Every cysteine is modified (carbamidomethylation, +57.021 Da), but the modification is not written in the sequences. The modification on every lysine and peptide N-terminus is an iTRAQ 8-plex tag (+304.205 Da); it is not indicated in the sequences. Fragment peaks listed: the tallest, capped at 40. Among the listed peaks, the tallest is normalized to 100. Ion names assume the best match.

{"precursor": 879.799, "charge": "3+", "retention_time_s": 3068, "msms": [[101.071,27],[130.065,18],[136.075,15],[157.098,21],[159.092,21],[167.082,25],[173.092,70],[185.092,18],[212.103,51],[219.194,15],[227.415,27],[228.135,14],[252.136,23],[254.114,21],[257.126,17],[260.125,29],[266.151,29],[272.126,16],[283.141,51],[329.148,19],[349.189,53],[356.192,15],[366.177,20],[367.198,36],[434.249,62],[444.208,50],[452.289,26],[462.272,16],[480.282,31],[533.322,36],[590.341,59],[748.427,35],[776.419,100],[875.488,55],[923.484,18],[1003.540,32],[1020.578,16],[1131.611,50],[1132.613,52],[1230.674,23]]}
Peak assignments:
ion	m/z
y2+ +GP	173.092
y3+ +S	260.125
y5+ +PS	444.208
y10+	923.484
b1+ +E	434.249
b2+ +V	533.322
b3+ +G	590.341
b4+ +W	776.419
b5+ +V	875.488
b6+ +Q	1003.540
b7+ +Q	1131.611
b8+ +V	1230.674
y4-H2O+	329.148
a4+	748.427
int VG	157.098
int PS-H2O	167.082
int PS	185.092
int PN	212.103
int VQ	228.135
int QQ	257.126
int PPA	266.151
int PNA	283.141
int VQQ	356.192
int TPPA	367.198
int PPATL	480.282
immonium Q	101.071
immonium W	159.092
b7+ iso1	1132.613
First choice: EVGWVQQVPNATTPPATLPSSGP
Match probability: 99%
Modified residues: only the fixed ones
Chemical formula: C111[13C]7H185N30[15N]O37
Calculated monoisotopic mass: 2636.3753 Da
Bonds covered: 12 of 22
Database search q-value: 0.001
Protein: superoxide dismutase (A0A8C2SGN5)
Residues: 168-190

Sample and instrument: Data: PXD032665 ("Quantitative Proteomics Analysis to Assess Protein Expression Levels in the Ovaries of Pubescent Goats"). Sample species: Capra hircus. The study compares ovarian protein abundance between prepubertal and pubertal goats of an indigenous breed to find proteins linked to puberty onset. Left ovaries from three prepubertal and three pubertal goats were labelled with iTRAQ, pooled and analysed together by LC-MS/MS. The sample: strain: Anhui white goat; material: ovary; itraq mix: prepubertal and pubertal ovaries. Proteins were digested with trypsin. Acquired on Q Exactive HF.